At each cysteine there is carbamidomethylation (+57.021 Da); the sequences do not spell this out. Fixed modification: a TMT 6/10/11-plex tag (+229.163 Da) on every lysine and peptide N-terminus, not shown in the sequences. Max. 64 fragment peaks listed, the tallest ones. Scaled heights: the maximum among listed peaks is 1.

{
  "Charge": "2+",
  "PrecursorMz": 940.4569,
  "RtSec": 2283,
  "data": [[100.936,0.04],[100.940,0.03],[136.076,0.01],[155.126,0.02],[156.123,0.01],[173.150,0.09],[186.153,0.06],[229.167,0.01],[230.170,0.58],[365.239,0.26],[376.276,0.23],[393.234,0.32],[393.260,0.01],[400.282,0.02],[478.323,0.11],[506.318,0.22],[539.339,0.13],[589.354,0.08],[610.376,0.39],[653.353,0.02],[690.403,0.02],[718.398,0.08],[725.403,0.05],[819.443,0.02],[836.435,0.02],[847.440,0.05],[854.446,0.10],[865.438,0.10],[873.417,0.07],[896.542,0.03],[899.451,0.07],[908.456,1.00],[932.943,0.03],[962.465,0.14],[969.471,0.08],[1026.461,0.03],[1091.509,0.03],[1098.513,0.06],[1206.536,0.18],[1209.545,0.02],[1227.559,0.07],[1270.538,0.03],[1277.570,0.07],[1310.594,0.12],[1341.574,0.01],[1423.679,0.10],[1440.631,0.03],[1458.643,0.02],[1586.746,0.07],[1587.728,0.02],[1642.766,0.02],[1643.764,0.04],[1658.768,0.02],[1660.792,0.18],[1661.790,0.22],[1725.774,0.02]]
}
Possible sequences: {"YLM(ox)EEDEDAYK": "99%"}
Modified residues: oxidation on M3 | Chemical formula: C77[13C]8H128N14[15N]2O29S | Calculated monoisotopic mass: 1878.8963 Da | Precursor error: +1.6 ppm | Share of listed intensity explained: 79% | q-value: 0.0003 | Neutral mass: 1878.899 Da
Matched peaks: 908.456 parent-CH4SO++ | 230.170 whole tag | 610.376 y3 | 393.234 b1 | 365.239 a1 | 376.276 y1 | 506.318 b2 | 1206.536 b8-CH4SO | 962.465 b6-CH4SO | 539.339 y2 | 1310.594 y9-CH4SO | 478.323 a2 | 854.446 y5 | 1423.679 y10-CH4SO | 969.471 y6 | 718.398 b4-CH4SO | 589.354 b3-CH4SO | 1277.570 b9-CH4SO | 1227.559 y8 | 1098.513 y7 | 847.440 b5-CH4SO | 725.403 y4 | 1440.631 b10-CH4SO | 1091.509 b7-CH4SO | 1026.461 b6 | 1270.538 b8 | 1209.545 y8-H2O | 653.353 b3 | 836.435 y5-H2O | 136.076 imm(Y) | 1341.574 b9

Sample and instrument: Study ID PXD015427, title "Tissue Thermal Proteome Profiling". The sample was obtained from Rattus norvegicus. The digest was prepared with trypsin. Instrument: Q Exactive (fragmentation by HCD).